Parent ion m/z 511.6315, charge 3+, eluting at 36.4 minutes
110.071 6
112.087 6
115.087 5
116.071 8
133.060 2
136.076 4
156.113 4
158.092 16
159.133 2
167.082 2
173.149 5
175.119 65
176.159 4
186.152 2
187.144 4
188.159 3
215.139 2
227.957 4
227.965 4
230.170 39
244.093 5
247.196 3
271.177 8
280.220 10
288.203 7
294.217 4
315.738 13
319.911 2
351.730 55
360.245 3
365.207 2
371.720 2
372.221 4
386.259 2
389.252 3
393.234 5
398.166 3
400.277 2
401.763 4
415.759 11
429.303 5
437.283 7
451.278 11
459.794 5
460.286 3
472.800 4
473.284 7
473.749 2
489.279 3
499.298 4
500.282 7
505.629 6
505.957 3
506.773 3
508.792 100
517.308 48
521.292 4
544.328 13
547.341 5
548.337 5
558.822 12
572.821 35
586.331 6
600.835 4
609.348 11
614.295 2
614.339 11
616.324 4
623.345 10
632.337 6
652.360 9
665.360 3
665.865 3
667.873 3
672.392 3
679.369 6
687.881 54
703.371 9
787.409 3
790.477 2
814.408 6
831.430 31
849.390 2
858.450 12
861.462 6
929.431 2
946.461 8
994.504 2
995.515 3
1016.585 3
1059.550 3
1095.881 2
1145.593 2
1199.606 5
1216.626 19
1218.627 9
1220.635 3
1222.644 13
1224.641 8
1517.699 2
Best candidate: [TMT6plex]-K[TMT6plex]DQADQTIR, very high
Modifications: a TMT 6/10/11-plex tag on the N-terminus and a TMT 6/10/11-plex tag on K1
Formula: C59[13C]8H115N17[15N]2O21
Theoretical neutral mass: 1531.8724 Da
Backbone bonds with an ion: 8 of 8
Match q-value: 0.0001
Protein match: Laminin subunit beta-1 (LanB1, P11046)
Position in protein: 1457-1465
Taxon: Drosophila melanogaster
Measured neutral mass: 1531.873 Da
Matched peaks: 508.79 = b(5)++, 175.12 = y(1)+, 351.73 = b(2)++, 517.31 = y(4)+, 230.17 = cleaved tag, 572.82 = b(6)++, 831.43 = y(7)+, 158.09 = y(1)-NH3+, 614.34 = b(7)-H2O++, 451.28 = b(4)++, 415.76 = b(3)++, 623.35 = b(7)++, 703.37 = y(6)+, 946.46 = y(8)+, 271.18 = y(2)-NH3+, 500.28 = y(4)-NH3+, 288.20 = y(2)+, 632.34 = y(5)+, 505.63 = precursor-H2O+++, 814.41 = y(7)-NH3+, 112.09 = R-NH3 immonium, 244.09 = DQ internal, 294.22 = b(1)++, 187.14 = TI-CO internal, 499.30 = y(4)-H2O+, 372.22 = y(3)-NH3+, 505.96 = precursor-NH3+++, 1016.59 = b(5)+, 389.25 = y(3)+, 929.43 = y(8)-NH3+, 215.14 = TI internal

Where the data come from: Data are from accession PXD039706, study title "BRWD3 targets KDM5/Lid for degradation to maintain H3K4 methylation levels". Taxonomy: Drosophila melanogaster. Sample details: material: embryos; time: 18-24 h after egg laying; extract: anti-HA immunoprecipitation; mixed conditions: BRWD3-HA IP and Oregon-R control IP, 3 replicates each. The sample was digested using trypsin. Acquisition details: instrument Orbitrap Fusion, fragmentation HCD.